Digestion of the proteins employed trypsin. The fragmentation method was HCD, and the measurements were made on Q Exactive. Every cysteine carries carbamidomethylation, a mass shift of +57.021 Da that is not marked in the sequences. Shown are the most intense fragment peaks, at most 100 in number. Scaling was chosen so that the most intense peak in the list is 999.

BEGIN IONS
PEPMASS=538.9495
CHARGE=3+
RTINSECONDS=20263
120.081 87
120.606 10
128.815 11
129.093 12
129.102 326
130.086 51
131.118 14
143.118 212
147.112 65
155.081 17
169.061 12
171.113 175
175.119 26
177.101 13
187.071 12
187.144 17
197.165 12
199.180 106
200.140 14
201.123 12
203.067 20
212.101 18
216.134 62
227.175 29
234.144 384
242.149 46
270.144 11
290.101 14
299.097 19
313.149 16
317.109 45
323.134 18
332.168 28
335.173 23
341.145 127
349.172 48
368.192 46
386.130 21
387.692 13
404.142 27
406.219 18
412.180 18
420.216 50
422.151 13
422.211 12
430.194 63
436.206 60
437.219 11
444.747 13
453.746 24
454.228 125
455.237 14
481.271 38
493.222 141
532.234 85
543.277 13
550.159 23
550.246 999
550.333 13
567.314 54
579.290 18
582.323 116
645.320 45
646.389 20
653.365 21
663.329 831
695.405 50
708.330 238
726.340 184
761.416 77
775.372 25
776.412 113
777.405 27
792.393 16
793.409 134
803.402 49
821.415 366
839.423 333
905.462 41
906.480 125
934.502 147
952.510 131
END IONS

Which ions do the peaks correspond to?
{"y1-H2O": 129.102, "y1-NH3": 130.086, "internal LG-CO": 143.118, "y1": 147.112, "internal PG": 155.081, "b2-H2O": 169.061, "internal LG": 171.113, "b2": 187.071, "internal LI-CO": 199.180, "internal AK": 200.140, "internal SD": 203.067, "internal PGG": 212.101, "y2-H2O": 216.134, "internal LI": 227.175, "y2": 234.144, "internal GGSD": 317.109, "y7++": 332.168, "internal PGGE": 341.145, "y3": 349.172, "b4-H2O": 368.192, "b9++": 420.216, "y4": 436.206, "internal PGGEL": 454.228, "y5": 493.222, "y6-H2O": 532.234, "y6": 550.246, "internal PGGELI": 567.314, "b7-H2O": 579.290, "y7-H2O": 645.320, "y7": 663.329, "b8-H2O": 708.330, "b8": 726.340, "y8": 776.412, "b9-H2O": 821.415, "b9": 839.423, "b10-H2O": 934.502, "b10": 952.510}

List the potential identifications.
EGAKPGGELILGGSDSK
Probability: 99%

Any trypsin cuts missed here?
No missed sites.

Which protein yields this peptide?
Peptidase A1 domain-containing protein (TRIADDRAFT_36909, B3RJC6, Trichoplax adhaerens), residues 215 to 231.

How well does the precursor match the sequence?
Calculated m/z: 538.9493; error: +0.4 ppm.